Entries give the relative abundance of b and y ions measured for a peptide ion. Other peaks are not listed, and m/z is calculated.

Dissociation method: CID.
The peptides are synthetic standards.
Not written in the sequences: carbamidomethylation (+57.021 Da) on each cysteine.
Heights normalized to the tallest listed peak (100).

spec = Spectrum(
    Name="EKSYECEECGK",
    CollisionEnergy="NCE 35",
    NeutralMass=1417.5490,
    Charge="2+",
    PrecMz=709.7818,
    mz=[258.145, 345.177, 364.165, 391.644, 456.165, 463.682, 493.208, 508.240, 528.203, 537.697, 581.213, 608.218, 622.250, 636.729, 637.283, 645.260, 782.281, 797.313, 911.323, 926.356, 1055.399, 1074.387, 1161.419, 1215.429, 1272.451, 1289.514],
    int=[9, 6, 8, 2, 1, 4, 9, 3, 2, 2, 4, 3, 13, 23, 16, 50, 40, 2, 28, 6, 7, 25, 100, 3, 6, 4],
    annotation=["b2", "b3", "y3", "y6++", "y7++", "b7++", "y4", "b4", "b8++", "y8++", "y9++", "b9++", "y5", "b10++", "b5", "y10++", "y6", "b6", "y7", "b7", "b8", "y8", "y9", "b9", "b10", "y10"]
)

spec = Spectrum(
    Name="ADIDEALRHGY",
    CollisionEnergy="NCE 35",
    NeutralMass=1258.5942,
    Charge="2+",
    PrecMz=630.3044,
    mz=[239.103, 300.155, 358.696, 376.162, 415.182, 423.217, 480.730, 511.257, 532.263, 537.272, 539.767, 544.225, 594.786, 615.262, 645.347, 716.384, 728.346, 845.426, 884.447, 960.453, 1021.506, 1073.537],
    int=[2, 2, 3, 16, 7, 11, 15, 17, 28, 100, 39, 4, 9, 5, 18, 23, 3, 25, 38, 19, 9, 2],
    annotation=["y2", "b3", "y6++", "y3", "b4", "y7++", "y8++", "b9++", "y4", "y9++", "b10++", "b5", "y10++", "b6", "y5", "y6", "b7", "y7", "b8", "y8", "b9", "y9"]
)

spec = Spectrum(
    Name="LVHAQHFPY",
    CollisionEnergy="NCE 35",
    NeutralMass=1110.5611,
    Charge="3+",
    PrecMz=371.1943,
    mz=[182.081, 211.132, 213.160, 279.134, 282.134, 343.690, 346.164, 350.219, 381.682, 417.224, 421.256, 426.202, 450.212, 465.751, 499.746, 686.373, 833.442],
    int=[29, 4, 4, 27, 1, 18, 1, 8, 4, 100, 1, 10, 22, 89, 79, 5, 6],
    annotation=["y1", "b4++", "b2", "y2", "y4++", "b6++", "y5++", "b3", "y6++", "b7++", "b4", "y3", "y7++", "b8++", "y8++", "b6", "b7"]
)

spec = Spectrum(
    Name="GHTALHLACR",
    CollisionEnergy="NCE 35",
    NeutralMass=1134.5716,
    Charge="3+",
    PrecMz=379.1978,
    mz=[175.119, 195.088, 260.139, 296.135, 309.161, 328.668, 335.150, 365.703, 367.172, 385.211, 401.222, 406.187, 420.729, 471.253, 480.257, 481.237, 519.271, 617.315, 656.330, 769.414],
    int=[5, 40, 12, 6, 54, 25, 11, 18, 9, 8, 4, 78, 42, 100, 13, 7, 88, 8, 7, 1],
    annotation=["y1", "b2", "y4++", "b3", "b6++", "y5++", "y2", "b7++", "b4", "y6++", "b8++", "y3", "y7++", "y8++", "b5", "b9++", "y4", "b6", "y5", "y6"]
)